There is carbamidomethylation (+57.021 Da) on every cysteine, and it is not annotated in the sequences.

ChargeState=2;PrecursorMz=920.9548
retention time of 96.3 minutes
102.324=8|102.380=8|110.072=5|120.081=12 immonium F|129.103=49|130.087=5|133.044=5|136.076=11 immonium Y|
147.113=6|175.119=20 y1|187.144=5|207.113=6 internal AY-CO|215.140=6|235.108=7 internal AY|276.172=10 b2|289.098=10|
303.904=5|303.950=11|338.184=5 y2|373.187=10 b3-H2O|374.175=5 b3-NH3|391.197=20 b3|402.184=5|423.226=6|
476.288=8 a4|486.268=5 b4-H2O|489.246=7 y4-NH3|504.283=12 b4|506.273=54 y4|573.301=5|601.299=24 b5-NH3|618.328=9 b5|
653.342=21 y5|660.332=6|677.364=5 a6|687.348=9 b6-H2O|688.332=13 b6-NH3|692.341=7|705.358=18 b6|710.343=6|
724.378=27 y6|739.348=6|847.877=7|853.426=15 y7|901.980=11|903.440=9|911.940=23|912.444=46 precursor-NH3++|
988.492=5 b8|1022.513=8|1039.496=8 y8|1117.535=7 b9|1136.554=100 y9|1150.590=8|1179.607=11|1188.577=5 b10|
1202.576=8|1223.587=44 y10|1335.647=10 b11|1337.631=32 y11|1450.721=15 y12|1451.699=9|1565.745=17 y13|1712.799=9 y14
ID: KFDLNSPWEAFPAYR
Assignment confidence: confident, 99%
Explained intensity: 71% | Backbone bonds with an ion: 13 of 14 | Protein: NADH dehydrogenase [ubiquinone] iron-sulfur protein 3, mitochondrial (Ndufs3, Q9DCT2) | Residues: 231-245 | Observed mass: 1839.895 Da | Residues whose order the peaks leave open: P12-A13

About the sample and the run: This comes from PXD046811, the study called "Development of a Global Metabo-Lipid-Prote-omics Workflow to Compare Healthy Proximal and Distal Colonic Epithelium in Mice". Sample from Mus musculus. Sample conditions: genotype: wild type; health: healthy. Enzyme used for proteolysis: trypsin. Mass spectrometer: Q Exactive HF-X. Fragmentation method: HCD.